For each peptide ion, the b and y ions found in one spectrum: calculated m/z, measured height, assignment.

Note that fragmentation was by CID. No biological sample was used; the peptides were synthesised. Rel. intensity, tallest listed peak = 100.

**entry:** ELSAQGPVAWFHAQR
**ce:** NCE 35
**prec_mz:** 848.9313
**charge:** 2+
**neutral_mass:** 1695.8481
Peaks
MZ: 243.134; I: 1; label: b2 / MZ: 303.178; I: 4; label: y2 / MZ: 330.166; I: 1; label: b3 / MZ: 374.215; I: 14; label: y3 / MZ: 401.203; I: 2; label: b4 / MZ: 458.233; I: 3; label: y7 2+ /
MZ: 511.274; I: 40; label: y4 / MZ: 529.262; I: 6; label: b5 / MZ: 556.293; I: 9; label: y9 2+ / MZ: 584.804; I: 13; label: y10 2+ / MZ: 586.283; I: 4; label: b6 / MZ: 648.833; I: 9; label: y11 2+ /
MZ: 658.342; I: 58; label: y5 / MZ: 662.328; I: 2; label: b12 2+ / MZ: 683.336; I: 6; label: b7 / MZ: 684.352; I: 27; label: y12 2+ / MZ: 697.846; I: 3; label: b13 2+ / MZ: 727.868; I: 67; label: y13 2+ /
MZ: 782.404; I: 16; label: b8 / MZ: 784.410; I: 25; label: y14 2+ / MZ: 844.421; I: 12; label: y6 / MZ: 853.441; I: 1; label: b9 / MZ: 915.458; I: 48; label: y7 / MZ: 1014.527; I: 6; label: y8 /
MZ: 1039.521; I: 11; label: b10 / MZ: 1111.580; I: 53; label: y9 / MZ: 1168.601; I: 100; label: y10 / MZ: 1186.589; I: 7; label: b11 / MZ: 1296.660; I: 24; label: y11 / MZ: 1323.648; I: 13; label: b12 /
MZ: 1367.697; I: 3; label: y12 / MZ: 1394.685; I: 7; label: b13 / MZ: 1454.729; I: 3; label: y13 / MZ: 1522.744; I: 7; label: b14 / MZ: 1567.813; I: 1; label: y14

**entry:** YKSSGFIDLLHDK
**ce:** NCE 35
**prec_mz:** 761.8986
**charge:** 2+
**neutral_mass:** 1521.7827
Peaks
MZ: 262.140; I: 8; label: y2 / MZ: 292.166; I: 25; label: b2 / MZ: 379.198; I: 7; label: b3 / MZ: 399.199; I: 15; label: y3 / MZ: 427.243; I: 2; label: y7 2+ / MZ: 466.230; I: 4; label: b4 /
MZ: 500.777; I: 1; label: y8 2+ / MZ: 506.261; I: 6; label: b9 2+ / MZ: 512.283; I: 12; label: y4 / MZ: 523.251; I: 6; label: b5 / MZ: 529.287; I: 5; label: y9 2+ / MZ: 572.803; I: 1; label: y10 2+ /
MZ: 616.320; I: 17; label: y11 2+ / MZ: 625.367; I: 31; label: y5 / MZ: 631.332; I: 16; label: b11 2+ / MZ: 670.320; I: 15; label: b6 / MZ: 680.367; I: 34; label: y12 2+ / MZ: 688.846; I: 24; label: b12 2+ /
MZ: 740.394; I: 100; label: y6 / MZ: 783.404; I: 18; label: b7 / MZ: 853.478; I: 19; label: y7 / MZ: 898.430; I: 30; label: b8 / MZ: 1000.546; I: 10; label: y8 / MZ: 1011.515; I: 9; label: b9 /
MZ: 1057.568; I: 23; label: y9 / MZ: 1124.599; I: 14; label: b10 / MZ: 1144.600; I: 23; label: y10 / MZ: 1231.632; I: 87; label: y11 / MZ: 1261.658; I: 10; label: b11 / MZ: 1359.727; I: 1; label: y12 /
MZ: 1376.684; I: 10; label: b12

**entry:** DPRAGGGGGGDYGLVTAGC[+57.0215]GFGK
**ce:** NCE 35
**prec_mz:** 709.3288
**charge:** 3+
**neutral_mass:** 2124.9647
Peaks
MZ: 204.134; I: 2; label: y2 / MZ: 213.087; I: 1; label: b2 / MZ: 249.127; I: 1; label: b5 2+ / MZ: 277.638; I: 1; label: b6 2+ / MZ: 306.148; I: 1; label: b7 2+ / MZ: 313.142; I: 2; label: y6 2+ /
MZ: 351.203; I: 3; label: y3 / MZ: 363.170; I: 1; label: b9 2+ / MZ: 369.188; I: 3; label: b3 / MZ: 399.184; I: 2; label: y8 2+ / MZ: 408.224; I: 6; label: y4 / MZ: 440.225; I: 3; label: b4 /
MZ: 448.718; I: 3; label: y9 2+ / MZ: 449.194; I: 5; label: b11 2+ / MZ: 497.247; I: 2; label: b5 / MZ: 505.260; I: 2; label: y10 2+ / MZ: 530.726; I: 4; label: b12 2+ / MZ: 533.771; I: 4; label: y11 2+ /
MZ: 554.268; I: 2; label: b6 / MZ: 559.237; I: 8; label: b13 2+ / MZ: 568.255; I: 7; label: y5 / MZ: 611.290; I: 4; label: b7 / MZ: 615.303; I: 5; label: y12 2+ / MZ: 615.779; I: 36; label: b14 2+ /
MZ: 625.276; I: 34; label: y6 / MZ: 665.313; I: 100; label: b15 2+ / MZ: 668.311; I: 4; label: b8 / MZ: 696.313; I: 26; label: y7 / MZ: 701.327; I: 46; label: y14 2+ / MZ: 725.333; I: 5; label: b9 /
MZ: 729.838; I: 5; label: y15 2+ / MZ: 751.355; I: 37; label: b17 2+ / MZ: 758.348; I: 7; label: y16 2+ / MZ: 779.866; I: 15; label: b18 2+ / MZ: 782.354; I: 6; label: b10 / MZ: 797.361; I: 46; label: y8 /
MZ: 815.370; I: 12; label: y18 2+ / MZ: 859.881; I: 20; label: b19 2+ / MZ: 879.399; I: 8; label: y20 2+ / MZ: 888.392; I: 13; label: b20 2+ / MZ: 896.429; I: 18; label: y9 / MZ: 897.381; I: 23; label: b11 /
MZ: 957.450; I: 6; label: y21 2+ / MZ: 961.926; I: 53; label: b21 2+ / MZ: 990.437; I: 23; label: b22 2+ / MZ: 1009.514; I: 2; label: y10 / MZ: 1060.444; I: 2; label: b12 / MZ: 1066.535; I: 4; label: y11 /
MZ: 1117.466; I: 2; label: b13 / MZ: 1229.598; I: 1; label: y12 / MZ: 1230.550; I: 3; label: b14 / MZ: 1329.618; I: 1; label: b15 / MZ: 1344.625; I: 1; label: y13 / MZ: 1430.666; I: 1; label: b16 /
MZ: 1558.724; I: 1; label: b18

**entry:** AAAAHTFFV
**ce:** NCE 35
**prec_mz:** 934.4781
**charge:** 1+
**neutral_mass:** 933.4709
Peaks
MZ: 265.155; I: 1; label: y2 / MZ: 285.156; I: 1; label: b4 / MZ: 412.223; I: 1; label: y3 / MZ: 422.215; I: 14; label: b5 / MZ: 513.271; I: 1; label: y4 / MZ: 523.262; I: 30; label: b6 /
MZ: 650.330; I: 19; label: y5 / MZ: 670.331; I: 57; label: b7 / MZ: 721.367; I: 9; label: y6 / MZ: 792.404; I: 8; label: y7 / MZ: 817.399; I: 100; label: b8 / MZ: 863.441; I: 1; label: y8

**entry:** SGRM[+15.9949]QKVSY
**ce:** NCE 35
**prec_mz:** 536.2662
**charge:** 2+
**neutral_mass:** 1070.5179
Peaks
MZ: 182.081; I: 18; label: y1 / MZ: 269.113; I: 32; label: y2 / MZ: 288.632; I: 1; label: b5 2+ / MZ: 301.162; I: 3; label: b3 / MZ: 312.671; I: 2; label: y5 2+ / MZ: 352.679; I: 19; label: b6 2+ /
MZ: 368.182; I: 4; label: y3 / MZ: 402.213; I: 100; label: b7 2+ / MZ: 445.729; I: 60; label: b8 2+ / MZ: 448.197; I: 3; label: b4 / MZ: 464.239; I: 1; label: y7 2+ / MZ: 492.750; I: 4; label: y8 2+ /
MZ: 496.277; I: 7; label: y4 / MZ: 576.256; I: 11; label: b5 / MZ: 624.335; I: 2; label: y5 / MZ: 704.351; I: 27; label: b6 / MZ: 771.371; I: 1; label: y6 / MZ: 803.419; I: 25; label: b7 /
MZ: 890.451; I: 5; label: b8 / MZ: 984.493; I: 1; label: y8

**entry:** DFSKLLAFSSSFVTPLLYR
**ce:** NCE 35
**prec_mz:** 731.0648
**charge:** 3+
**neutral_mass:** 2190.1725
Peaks
MZ: 226.137; I: 2; label: y3 2+ / MZ: 263.103; I: 4; label: b2 / MZ: 296.160; I: 1; label: b5 2+ / MZ: 331.205; I: 11; label: y5 2+ / MZ: 338.182; I: 5; label: y2 / MZ: 350.135; I: 3; label: b3 /
MZ: 388.221; I: 1; label: b7 2+ / MZ: 431.263; I: 6; label: y7 2+ / MZ: 451.266; I: 6; label: y3 / MZ: 478.230; I: 10; label: b4 / MZ: 504.797; I: 8; label: y8 2+ / MZ: 505.271; I: 14; label: b9 2+ /
MZ: 548.787; I: 11; label: b10 2+ / MZ: 564.350; I: 6; label: y4 / MZ: 591.314; I: 13; label: b5 / MZ: 591.830; I: 13; label: y10 2+ / MZ: 592.303; I: 24; label: b11 2+ / MZ: 635.346; I: 35; label: y11 2+ /
MZ: 661.403; I: 100; label: y5 / MZ: 665.838; I: 50; label: b12 2+ / MZ: 708.880; I: 39; label: y12 2+ / MZ: 715.372; I: 77; label: b13 2+ / MZ: 744.398; I: 5; label: y13 2+ / MZ: 762.451; I: 84; label: y6 /
MZ: 765.896; I: 67; label: b14 2+ / MZ: 775.435; I: 15; label: b7 / MZ: 814.422; I: 5; label: b15 2+ / MZ: 857.482; I: 10; label: y15 2+ / MZ: 861.519; I: 67; label: y7 / MZ: 870.964; I: 9; label: b16 2+ /
MZ: 921.530; I: 13; label: y16 2+ / MZ: 922.503; I: 24; label: b8 / MZ: 927.506; I: 9; label: b17 2+ / MZ: 965.046; I: 37; label: y17 2+ / MZ: 1008.588; I: 30; label: y8 / MZ: 1009.038; I: 30; label: b18 2+ /
MZ: 1009.535; I: 24; label: b9 / MZ: 1038.580; I: 3; label: y18 2+ / MZ: 1095.620; I: 7; label: y9 / MZ: 1096.567; I: 6; label: b10 / MZ: 1182.652; I: 3; label: y10 / MZ: 1183.599; I: 11; label: b11 /
MZ: 1269.684; I: 2; label: y11 / MZ: 1330.668; I: 5; label: b12 / MZ: 1429.736; I: 3; label: b13 / MZ: 1530.784; I: 5; label: b14

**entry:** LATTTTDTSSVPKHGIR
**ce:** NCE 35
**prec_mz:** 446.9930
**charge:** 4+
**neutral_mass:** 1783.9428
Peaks
MZ: 144.605; I: 1; label: y2 2+ / MZ: 161.433; I: 1; label: y4 3+ / MZ: 173.116; I: 1; label: y3 2+ / MZ: 175.119; I: 2; label: y1 / MZ: 185.128; I: 12; label: b2 / MZ: 204.131; I: 1; label: y5 3+ /
MZ: 241.645; I: 2; label: y4 2+ / MZ: 269.505; I: 1; label: y7 3+ / MZ: 286.176; I: 4; label: b3 / MZ: 288.203; I: 1; label: y2 / MZ: 298.515; I: 2; label: y8 3+ / MZ: 327.526; I: 8; label: y9 3+ /
MZ: 345.224; I: 3; label: y3 / MZ: 354.219; I: 18; label: y6 2+ / MZ: 361.209; I: 14; label: y10 3+ / MZ: 399.551; I: 8; label: y11 3+ / MZ: 403.753; I: 5; label: y7 2+ / MZ: 447.269; I: 1; label: y8 2+ /
MZ: 466.916; I: 7; label: y13 3+ / MZ: 480.916; I: 1; label: b14 3+ / MZ: 482.283; I: 4; label: y4 / MZ: 488.271; I: 2; label: b5 / MZ: 490.785; I: 27; label: y9 2+ / MZ: 500.599; I: 8; label: y14 3+ /
MZ: 534.281; I: 100; label: y15 3+ / MZ: 541.309; I: 16; label: y10 2+ / MZ: 557.960; I: 9; label: y16 3+ / MZ: 598.823; I: 9; label: y11 2+ / MZ: 610.378; I: 1; label: y5 / MZ: 649.347; I: 6; label: y12 2+ /
MZ: 652.341; I: 1; label: b13 2+ / MZ: 699.870; I: 14; label: y13 2+ / MZ: 704.346; I: 1; label: b7 / MZ: 707.431; I: 2; label: y6 / MZ: 749.381; I: 1; label: b15 2+ / MZ: 750.394; I: 2; label: y14 2+ /
MZ: 805.394; I: 1; label: b8 / MZ: 806.500; I: 1; label: y7 / MZ: 836.437; I: 1; label: y16 2+ / MZ: 892.426; I: 1; label: b9 / MZ: 893.532; I: 1; label: y8 / MZ: 979.458; I: 1; label: b10 /
MZ: 980.564; I: 1; label: y9 / MZ: 1078.526; I: 1; label: b11

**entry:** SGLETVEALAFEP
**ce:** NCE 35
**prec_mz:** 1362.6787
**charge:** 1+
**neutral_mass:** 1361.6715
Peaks
MZ: 387.187; I: 1; label: b4 / MZ: 488.235; I: 1; label: b5 / MZ: 576.303; I: 1; label: y5 / MZ: 587.304; I: 1; label: b6 / MZ: 647.340; I: 1; label: y6 / MZ: 716.346; I: 2; label: b7 /
MZ: 776.383; I: 1; label: y7 / MZ: 787.383; I: 3; label: b8 / MZ: 875.451; I: 1; label: y8 / MZ: 900.467; I: 11; label: b9 / MZ: 971.504; I: 23; label: b10 / MZ: 976.499; I: 1; label: y9 /
MZ: 1105.541; I: 1; label: y10 / MZ: 1118.573; I: 35; label: b11 / MZ: 1218.625; I: 1; label: y11 / MZ: 1247.615; I: 100; label: b12

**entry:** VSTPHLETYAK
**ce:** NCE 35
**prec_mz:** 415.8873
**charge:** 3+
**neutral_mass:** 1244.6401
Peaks
MZ: 147.113; I: 2; label: y1 / MZ: 187.108; I: 6; label: b2 / MZ: 191.110; I: 1; label: y3 2+ / MZ: 218.150; I: 1; label: y2 / MZ: 288.155; I: 3; label: b3 / MZ: 306.155; I: 1; label: y5 2+ /
MZ: 318.179; I: 1; label: b6 2+ / MZ: 362.697; I: 2; label: y6 2+ / MZ: 381.213; I: 5; label: y3 / MZ: 385.208; I: 3; label: b4 / MZ: 431.227; I: 15; label: y7 2+ / MZ: 433.224; I: 1; label: b8 2+ /
MZ: 479.753; I: 16; label: y8 2+ / MZ: 482.261; I: 3; label: y4 / MZ: 522.267; I: 3; label: b5 / MZ: 530.277; I: 100; label: y9 2+ / MZ: 573.793; I: 36; label: y10 2+ / MZ: 611.304; I: 1; label: y5 /
MZ: 635.351; I: 1; label: b6 / MZ: 724.388; I: 1; label: y6 / MZ: 861.446; I: 1; label: y7 / MZ: 958.499; I: 1; label: y8

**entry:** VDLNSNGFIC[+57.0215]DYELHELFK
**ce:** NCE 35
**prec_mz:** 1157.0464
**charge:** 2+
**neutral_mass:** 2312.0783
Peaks
MZ: 328.187; I: 1; label: b3 / MZ: 407.265; I: 7; label: y3 / MZ: 442.230; I: 2; label: b4 / MZ: 529.262; I: 2; label: b5 / MZ: 536.308; I: 12; label: y4 / MZ: 597.295; I: 1; label: y9 2+ /
MZ: 643.305; I: 2; label: b6 / MZ: 673.367; I: 22; label: y5 / MZ: 677.311; I: 1; label: y10 2+ / MZ: 700.326; I: 3; label: b7 / MZ: 733.853; I: 1; label: y11 2+ / MZ: 786.451; I: 22; label: y6 /
MZ: 807.387; I: 1; label: y12 2+ / MZ: 835.898; I: 5; label: y13 2+ / MZ: 847.394; I: 5; label: b8 / MZ: 889.396; I: 1; label: b15 2+ / MZ: 892.919; I: 8; label: y14 2+ / MZ: 915.493; I: 19; label: y7 /
MZ: 936.435; I: 24; label: y15 2+ / MZ: 953.917; I: 2; label: b16 2+ / MZ: 960.479; I: 8; label: b9 / MZ: 993.457; I: 21; label: y16 2+ / MZ: 1010.459; I: 2; label: b17 2+ / MZ: 1049.999; I: 46; label: y17 2+ /
MZ: 1078.557; I: 46; label: y8 / MZ: 1083.994; I: 4; label: b18 2+ / MZ: 1107.512; I: 4; label: y18 2+ / MZ: 1120.509; I: 3; label: b10 / MZ: 1193.584; I: 25; label: y9 / MZ: 1235.536; I: 8; label: b11 /
MZ: 1353.614; I: 100; label: y10 / MZ: 1398.599; I: 2; label: b12 / MZ: 1466.698; I: 60; label: y11 / MZ: 1527.642; I: 4; label: b13 / MZ: 1613.767; I: 16; label: y12 / MZ: 1640.726; I: 3; label: b14 /
MZ: 1670.788; I: 31; label: y13 / MZ: 1777.785; I: 9; label: b15 / MZ: 1784.831; I: 13; label: y14 / MZ: 1871.863; I: 8; label: y15 / MZ: 1906.828; I: 9; label: b16 / MZ: 1985.906; I: 2; label: y16